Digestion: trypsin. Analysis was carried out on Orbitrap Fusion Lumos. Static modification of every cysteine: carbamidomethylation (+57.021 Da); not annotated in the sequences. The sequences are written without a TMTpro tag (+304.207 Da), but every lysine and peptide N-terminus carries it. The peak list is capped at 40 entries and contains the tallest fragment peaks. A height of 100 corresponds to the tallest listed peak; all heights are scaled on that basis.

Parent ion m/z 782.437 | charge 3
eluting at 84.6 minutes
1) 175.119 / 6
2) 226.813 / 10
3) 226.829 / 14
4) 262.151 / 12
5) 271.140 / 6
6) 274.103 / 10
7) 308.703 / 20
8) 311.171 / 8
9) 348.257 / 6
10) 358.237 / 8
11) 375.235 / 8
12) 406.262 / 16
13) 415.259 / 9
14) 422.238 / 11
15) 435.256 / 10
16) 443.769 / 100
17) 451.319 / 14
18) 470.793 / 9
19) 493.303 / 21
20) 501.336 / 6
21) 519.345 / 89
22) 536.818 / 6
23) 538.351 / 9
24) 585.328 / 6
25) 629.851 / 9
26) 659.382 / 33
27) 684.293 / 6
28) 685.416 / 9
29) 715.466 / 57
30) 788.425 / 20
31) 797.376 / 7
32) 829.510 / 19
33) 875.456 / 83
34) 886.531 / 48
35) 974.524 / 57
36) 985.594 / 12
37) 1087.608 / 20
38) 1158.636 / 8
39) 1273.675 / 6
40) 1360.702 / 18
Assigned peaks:
175.119 y1
262.151 y2
271.140 internal VNG
274.103 internal SDA
311.171 internal PVN
375.235 y3
406.262 b1
501.336 b2-H2O
519.345 b2
659.382 y6
715.466 b4
788.425 y7
829.510 b5
875.456 y8
886.531 b6
974.524 y9
985.594 b7
1087.608 y10
1158.636 y11
1273.675 y12
1360.702 y13
Top hit: TLPVNGVSDALVSEGNLLSR (0.99)
Elemental formula: C95[13C]7H174N26[15N]2O34
Bonds covered: 16 of 19
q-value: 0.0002
Neutral mass: 2344.289 Da